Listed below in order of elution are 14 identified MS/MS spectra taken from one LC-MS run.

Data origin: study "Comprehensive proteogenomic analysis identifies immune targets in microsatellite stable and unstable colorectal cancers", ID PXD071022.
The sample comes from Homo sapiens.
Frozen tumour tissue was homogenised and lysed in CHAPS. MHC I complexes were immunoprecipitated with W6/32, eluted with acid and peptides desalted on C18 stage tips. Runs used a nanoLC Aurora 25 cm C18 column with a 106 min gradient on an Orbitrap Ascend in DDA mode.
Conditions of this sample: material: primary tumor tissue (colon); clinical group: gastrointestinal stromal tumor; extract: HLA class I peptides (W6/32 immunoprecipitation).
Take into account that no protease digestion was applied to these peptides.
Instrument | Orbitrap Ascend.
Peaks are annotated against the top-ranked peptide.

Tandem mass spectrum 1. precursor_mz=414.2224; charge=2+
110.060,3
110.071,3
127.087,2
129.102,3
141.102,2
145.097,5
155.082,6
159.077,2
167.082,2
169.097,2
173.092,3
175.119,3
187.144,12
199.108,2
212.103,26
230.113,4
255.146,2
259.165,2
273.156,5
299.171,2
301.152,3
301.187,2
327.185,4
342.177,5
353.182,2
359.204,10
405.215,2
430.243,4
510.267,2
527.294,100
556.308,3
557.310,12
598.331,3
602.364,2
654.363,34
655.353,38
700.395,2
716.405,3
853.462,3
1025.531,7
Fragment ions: {"175.119": "y1+", "359.204": "y3+", "430.243": "y4+", "527.294": "y5+", "598.331": "y6+", "655.353": "y7+", "173.092": "b2+", "230.113": "b3+", "301.152": "b4+", "342.177": "y3-NH3+", "510.267": "y5-NH3+", "255.146": "y5-H2O++", "155.082": "b2-H2O+", "212.103": "b3-H2O+", "145.097": "a2+", "273.156": "a4+", "405.215": "precursor-H2O++", "141.102": "int(AP-CO)", "159.077": "int(TG)", "169.097": "int(AP)", "353.182": "int(PAPS)"}
Possible identities:
1) ATGAPAPSR - very high
Precursor error: +0.6 ppm
Neutral mass: 826.430 Da

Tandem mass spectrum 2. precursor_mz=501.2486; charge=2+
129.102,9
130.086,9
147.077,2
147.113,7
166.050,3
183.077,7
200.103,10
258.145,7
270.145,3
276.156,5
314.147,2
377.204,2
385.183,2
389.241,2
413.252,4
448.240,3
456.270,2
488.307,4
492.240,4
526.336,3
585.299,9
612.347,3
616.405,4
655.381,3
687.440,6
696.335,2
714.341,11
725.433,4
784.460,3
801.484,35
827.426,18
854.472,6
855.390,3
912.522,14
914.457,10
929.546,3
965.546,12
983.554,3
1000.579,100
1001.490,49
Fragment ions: {"147.113": "y1+", "276.156": "y2+", "377.204": "y3+", "448.240": "y4+", "585.299": "y5+", "714.341": "y6+", "827.426": "y7+", "914.457": "y8+", "855.390": "b8+", "129.102": "y1-H2O+", "130.086": "y1-NH3+", "258.145": "y2-H2O+", "696.335": "y6-H2O+", "270.145": "b3-H2O+", "147.077": "a2+", "492.240": "precursor-H2O++", "1001.490": "precursor+"}
Possible identities:
1) SSLEHATEK - very high
Precursor error: +0.1 ppm
Neutral mass: 1000.483 Da

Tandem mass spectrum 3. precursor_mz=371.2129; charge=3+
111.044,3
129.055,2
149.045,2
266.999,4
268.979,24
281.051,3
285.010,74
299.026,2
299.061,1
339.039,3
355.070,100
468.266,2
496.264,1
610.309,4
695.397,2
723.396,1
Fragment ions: {"496.264": "b4+", "610.309": "b5+", "723.396": "b6+", "468.266": "a4+", "695.397": "a6+"}
Possible identities:
1) RTTHNIIEK - high
Precursor error: +2.1 ppm
Neutral mass: 1110.617 Da

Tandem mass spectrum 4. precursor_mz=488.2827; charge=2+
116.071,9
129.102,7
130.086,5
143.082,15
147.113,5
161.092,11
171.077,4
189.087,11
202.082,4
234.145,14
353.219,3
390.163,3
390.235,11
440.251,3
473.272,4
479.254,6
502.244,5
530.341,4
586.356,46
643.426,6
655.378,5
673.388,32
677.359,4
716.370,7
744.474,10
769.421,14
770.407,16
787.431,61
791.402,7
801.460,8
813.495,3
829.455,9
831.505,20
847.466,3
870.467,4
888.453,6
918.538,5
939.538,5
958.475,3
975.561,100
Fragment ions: {"147.113": "y1+", "530.341": "y4+", "643.426": "y5+", "744.474": "y6+", "831.505": "y7+", "918.538": "y8+", "716.370": "b7+", "829.455": "b8+", "129.102": "y1-H2O+", "130.086": "y1-NH3+", "813.495": "y7-H2O+", "801.460": "a8+", "975.561": "precursor+"}
Possible identities:
1) GSSTIRNLK - high
Precursor error: -0.0 ppm
Neutral mass: 974.551 Da
Looks chimeric with: STNSPVGVSK (2+, m/z 488.26): b2+ 189.087, y2+ 234.145, b4+ 390.163, y4+ 390.235, y6+ 586.356, y7+ 673.388, y8+ 787.431

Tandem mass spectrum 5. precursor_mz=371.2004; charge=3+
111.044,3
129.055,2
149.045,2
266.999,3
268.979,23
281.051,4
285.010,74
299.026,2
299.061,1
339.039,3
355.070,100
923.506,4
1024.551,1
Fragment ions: {"923.506": "y7+", "1024.551": "y8+"}
Possible identities:
1) STSQTIYRR - high
Precursor error: +1.1 ppm
Neutral mass: 1110.579 Da

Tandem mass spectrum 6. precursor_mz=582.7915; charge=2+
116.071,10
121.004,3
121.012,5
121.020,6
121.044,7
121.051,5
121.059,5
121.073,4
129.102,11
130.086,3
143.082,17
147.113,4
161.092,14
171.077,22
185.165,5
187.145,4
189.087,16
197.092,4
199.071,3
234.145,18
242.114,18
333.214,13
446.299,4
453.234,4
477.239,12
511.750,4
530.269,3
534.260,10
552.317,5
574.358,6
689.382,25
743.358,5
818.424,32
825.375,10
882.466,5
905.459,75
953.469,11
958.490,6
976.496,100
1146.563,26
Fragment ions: {"147.113": "y1+", "234.145": "y2+", "333.214": "y3+", "446.299": "y4+", "574.358": "y5+", "689.382": "y6+", "818.424": "y7+", "905.459": "y8+", "453.234": "y8++", "976.496": "y9+", "189.087": "b2+", "129.102": "y1-H2O+", "130.086": "y1-NH3+", "958.490": "y9-H2O+", "530.269": "y10-H2O++", "171.077": "b2-H2O+", "242.114": "b3-H2O+", "161.092": "a2+"}
Possible identities:
1) STASEDQIVSK - very high
Precursor error: +1.2 ppm
Neutral mass: 1163.568 Da

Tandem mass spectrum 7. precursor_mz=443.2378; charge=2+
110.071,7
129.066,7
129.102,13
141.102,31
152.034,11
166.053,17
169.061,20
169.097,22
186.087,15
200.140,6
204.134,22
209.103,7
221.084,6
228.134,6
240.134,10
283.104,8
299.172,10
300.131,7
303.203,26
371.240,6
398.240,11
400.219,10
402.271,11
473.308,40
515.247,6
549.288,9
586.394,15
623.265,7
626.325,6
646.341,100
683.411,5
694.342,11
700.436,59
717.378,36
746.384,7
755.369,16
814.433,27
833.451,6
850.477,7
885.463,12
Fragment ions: {"549.288": "y5+", "646.341": "y6+", "717.378": "y7+", "814.433": "y8+", "169.097": "b2+", "240.134": "b3+", "141.102": "a2+", "885.463": "precursor+", "400.219": "int(PSSK)", "515.247": "int(PSSKD)"}
Possible identities:
1) APAPSSKDL - very high
Precursor error: +0.8 ppm
Neutral mass: 884.461 Da
Looks chimeric with: GQNIAVVGK (2+, m/z 443.26): b2+ 186.087, y2+ 204.134, b3+ 300.131, y3+ 303.203, y4+ 402.271, y5+ 473.308, y6+ 586.394, y7+ 700.436

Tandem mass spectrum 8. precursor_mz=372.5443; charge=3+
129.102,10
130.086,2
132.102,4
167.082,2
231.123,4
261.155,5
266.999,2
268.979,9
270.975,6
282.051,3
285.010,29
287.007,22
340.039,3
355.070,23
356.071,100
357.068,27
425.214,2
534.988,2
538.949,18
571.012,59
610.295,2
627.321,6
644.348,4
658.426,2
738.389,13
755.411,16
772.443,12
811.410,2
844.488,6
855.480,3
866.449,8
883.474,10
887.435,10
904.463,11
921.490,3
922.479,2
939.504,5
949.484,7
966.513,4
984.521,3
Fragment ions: {"132.102": "y1+", "755.411": "b6+", "883.474": "b7+", "984.521": "b8+", "738.389": "b6-NH3+", "866.449": "b7-NH3+", "966.513": "b8-H2O+", "855.480": "a7+"}
Possible identities:
1) KQDRLNQTL - high
Precursor error: +1.4 ppm
Neutral mass: 1114.611 Da

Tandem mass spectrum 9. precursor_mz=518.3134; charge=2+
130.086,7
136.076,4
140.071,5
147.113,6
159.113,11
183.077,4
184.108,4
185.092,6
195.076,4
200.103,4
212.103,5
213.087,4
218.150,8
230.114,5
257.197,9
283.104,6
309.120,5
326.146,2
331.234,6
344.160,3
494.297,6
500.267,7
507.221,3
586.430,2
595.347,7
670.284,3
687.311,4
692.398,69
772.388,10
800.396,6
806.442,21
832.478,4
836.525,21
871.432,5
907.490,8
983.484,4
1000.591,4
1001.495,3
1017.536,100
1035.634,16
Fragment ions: {"147.113": "y1+", "586.430": "y5+", "836.525": "y7+", "200.103": "b2+", "130.086": "y1-NH3+", "257.197": "y2-H2O+", "183.077": "b2-NH3+", "136.076": "imm. Y"}
Possible identities:
1) AQSYVLVKK - high
Precursor error: -0.2 ppm
Neutral mass: 1034.612 Da
Looks chimeric with: QTNPTYLAK (2+, m/z 518.28): y2+ 218.150, b2+ 230.114, y3+ 331.234, b3+ 344.160, y4+ 494.297, y5+ 595.347, y6+ 692.398, y7+ 806.442, y8+ 907.490

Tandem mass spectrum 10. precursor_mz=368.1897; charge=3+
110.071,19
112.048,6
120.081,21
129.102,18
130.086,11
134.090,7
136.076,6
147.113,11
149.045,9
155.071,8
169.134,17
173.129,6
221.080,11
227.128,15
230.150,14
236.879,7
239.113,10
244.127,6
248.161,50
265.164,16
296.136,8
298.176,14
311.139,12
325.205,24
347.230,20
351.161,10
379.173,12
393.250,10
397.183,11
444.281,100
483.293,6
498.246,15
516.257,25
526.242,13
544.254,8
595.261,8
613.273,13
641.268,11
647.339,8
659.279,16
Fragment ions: {"147.113": "y1+", "248.161": "y2+", "347.230": "y3+", "444.281": "y4+", "296.136": "b3+", "397.183": "b4+", "544.254": "b5+", "659.279": "b6+", "129.102": "y1-H2O+", "130.086": "y1-NH3+", "230.150": "y2-H2O+", "379.173": "b4-H2O+", "526.242": "b5-H2O+", "641.268": "b6-H2O+", "516.257": "a5+", "239.113": "int(TH)", "298.176": "int(PVT)", "110.071": "imm. H", "120.081": "imm. F"}
Possible identities:
1) GTHTFDPVTK - very high
Precursor error: +1.6 ppm
Neutral mass: 1101.547 Da

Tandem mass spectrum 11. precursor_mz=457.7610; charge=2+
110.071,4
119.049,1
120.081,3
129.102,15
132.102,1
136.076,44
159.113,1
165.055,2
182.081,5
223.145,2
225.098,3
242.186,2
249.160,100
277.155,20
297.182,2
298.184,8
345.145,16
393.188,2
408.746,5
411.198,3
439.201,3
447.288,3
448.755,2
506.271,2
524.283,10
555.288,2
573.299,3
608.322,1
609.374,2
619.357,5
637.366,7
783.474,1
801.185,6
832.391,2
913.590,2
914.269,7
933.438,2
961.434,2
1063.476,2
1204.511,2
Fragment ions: {"225.098": "b2+", "411.198": "b4+", "524.283": "b5+", "637.366": "b6+", "393.188": "b4-H2O+", "506.271": "b5-H2O+", "619.357": "b6-H2O+", "609.374": "a6+", "448.755": "precursor-H2O++", "110.071": "imm. H"}
Possible identities:
1) HSSVILKM - high
Precursor error: +2.1 ppm
Neutral mass: 913.507 Da

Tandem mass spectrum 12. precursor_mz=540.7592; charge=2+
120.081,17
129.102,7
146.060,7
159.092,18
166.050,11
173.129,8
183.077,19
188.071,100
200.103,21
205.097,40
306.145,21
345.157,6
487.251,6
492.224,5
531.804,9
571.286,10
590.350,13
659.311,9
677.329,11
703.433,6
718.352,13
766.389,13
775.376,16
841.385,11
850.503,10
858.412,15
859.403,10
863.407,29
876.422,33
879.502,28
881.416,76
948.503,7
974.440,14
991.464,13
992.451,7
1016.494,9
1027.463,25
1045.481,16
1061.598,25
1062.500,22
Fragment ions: {"205.097": "y1+", "306.145": "y2+", "766.389": "y6+", "881.416": "y7+", "200.103": "b2+", "571.286": "b5+", "718.352": "b6+", "775.376": "b7+", "876.422": "b8+", "345.157": "y3-H2O+", "492.224": "y4-H2O+", "863.407": "y7-H2O+", "991.464": "y8-H2O+", "992.451": "y8-NH3+", "183.077": "b2-NH3+", "858.412": "b8-H2O+", "859.403": "b8-NH3+", "120.081": "imm. F", "159.092": "imm. W"}
Possible identities:
1) AQDKQFGTW - very high
Precursor error: +0.2 ppm
Neutral mass: 1079.504 Da

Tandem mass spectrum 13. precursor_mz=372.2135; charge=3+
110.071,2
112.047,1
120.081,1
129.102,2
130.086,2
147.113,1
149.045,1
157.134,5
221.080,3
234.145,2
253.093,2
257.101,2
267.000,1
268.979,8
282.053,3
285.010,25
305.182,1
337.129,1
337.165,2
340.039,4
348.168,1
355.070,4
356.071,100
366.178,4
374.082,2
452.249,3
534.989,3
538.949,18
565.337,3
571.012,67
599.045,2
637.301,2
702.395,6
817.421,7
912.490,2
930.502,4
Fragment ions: {"147.113": "y1+", "234.145": "y2+", "305.182": "y3+", "452.249": "y4+", "565.337": "y5+", "702.395": "y6+", "817.421": "y7+", "930.502": "y8+", "129.102": "y1-H2O+", "130.086": "y1-NH3+", "912.490": "y8-H2O+", "157.134": "a2+", "110.071": "imm. H", "120.081": "imm. F"}
Possible identities:
1) AIIDHIFASK - high
Precursor error: +0.4 ppm
Neutral mass: 1113.619 Da

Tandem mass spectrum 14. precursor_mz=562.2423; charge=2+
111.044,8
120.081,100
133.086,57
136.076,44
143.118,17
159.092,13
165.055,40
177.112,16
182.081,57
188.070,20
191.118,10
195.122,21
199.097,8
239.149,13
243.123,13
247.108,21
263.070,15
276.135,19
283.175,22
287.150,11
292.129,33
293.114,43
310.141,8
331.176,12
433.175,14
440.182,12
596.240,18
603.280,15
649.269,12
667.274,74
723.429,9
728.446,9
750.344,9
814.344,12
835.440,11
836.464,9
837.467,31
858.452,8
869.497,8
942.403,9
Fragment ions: {"182.081": "y1+", "310.141": "y2+", "433.175": "b4+", "596.240": "b5+", "667.274": "b6+", "814.344": "b7+", "942.403": "b8+", "292.129": "y2-H2O+", "293.114": "y2-NH3+", "440.182": "y3-NH3+", "603.280": "b6-CH4SO+", "649.269": "b6-H2O+", "750.344": "b7-CH4SO+", "143.118": "a2+", "263.070": "int(M[Oxidation]D)", "276.135": "int(FQ)", "120.081": "imm. F", "136.076": "imm. Y"}
Possible identities:
1) GLM[Oxidation]DYAFQY - very high
Precursor error: +0.8 ppm
Neutral mass: 1122.470 Da